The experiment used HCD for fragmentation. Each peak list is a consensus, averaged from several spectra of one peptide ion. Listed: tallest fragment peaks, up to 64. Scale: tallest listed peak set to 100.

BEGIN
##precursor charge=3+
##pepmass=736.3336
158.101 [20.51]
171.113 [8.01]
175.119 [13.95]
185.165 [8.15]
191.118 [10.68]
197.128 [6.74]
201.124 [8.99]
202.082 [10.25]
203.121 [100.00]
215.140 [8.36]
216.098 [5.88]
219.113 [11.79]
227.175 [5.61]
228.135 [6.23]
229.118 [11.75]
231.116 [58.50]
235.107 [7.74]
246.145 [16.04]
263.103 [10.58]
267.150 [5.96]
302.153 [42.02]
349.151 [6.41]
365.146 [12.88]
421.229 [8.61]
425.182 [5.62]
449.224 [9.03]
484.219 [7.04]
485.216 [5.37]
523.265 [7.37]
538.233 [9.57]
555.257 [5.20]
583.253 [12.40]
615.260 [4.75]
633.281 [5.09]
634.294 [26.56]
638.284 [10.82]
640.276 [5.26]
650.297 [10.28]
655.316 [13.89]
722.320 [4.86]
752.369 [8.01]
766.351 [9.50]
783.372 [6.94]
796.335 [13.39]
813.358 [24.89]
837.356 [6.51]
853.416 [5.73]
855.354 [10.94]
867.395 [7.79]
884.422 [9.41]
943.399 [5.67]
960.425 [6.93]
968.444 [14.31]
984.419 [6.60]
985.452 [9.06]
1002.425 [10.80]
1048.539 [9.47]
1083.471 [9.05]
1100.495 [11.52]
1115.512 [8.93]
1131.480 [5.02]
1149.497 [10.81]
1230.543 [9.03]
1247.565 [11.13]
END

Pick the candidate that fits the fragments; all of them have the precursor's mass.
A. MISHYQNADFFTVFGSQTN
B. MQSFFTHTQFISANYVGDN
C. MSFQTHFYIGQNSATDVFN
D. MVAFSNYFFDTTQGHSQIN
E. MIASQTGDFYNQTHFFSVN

Answer: D, MVAFSNYFFDTTQGHSQIN. b and y ions with a match: 3 for A, 0 for B, 1 for C, 12 for D and 0 for E.

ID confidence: high, 99%
Annotation: 171.11: internal-VA, 191.12: internal-AF-CO, 202.08: internal-SN, 203.12: a2, 216.10: internal-SQ, 219.11: internal-AF, 228.14: y2-H2O, 229.12: y2-NH3, 231.12: b2, 235.11: internal-FS, 246.15: y2, 263.10: internal-FD, 302.15: b3, 349.15: internal-FSN, 365.15: internal-SNY, 421.23: a4, 425.18: internal-NYF, 449.22: b4, 638.28: y6-NH3, 650.30: b6, 655.32: y6, 766.35: y7-NH3, 783.37: y7, 796.34: b7-NH3, 813.36: b7, 867.40: y8-NH3, 884.42: y8, 943.40: b8-NH3, 960.43: b8, 968.44: y9-NH3, 1083.47: y10-NH3, 1100.50: y10, 1230.54: y11-NH3, 1247.57: y11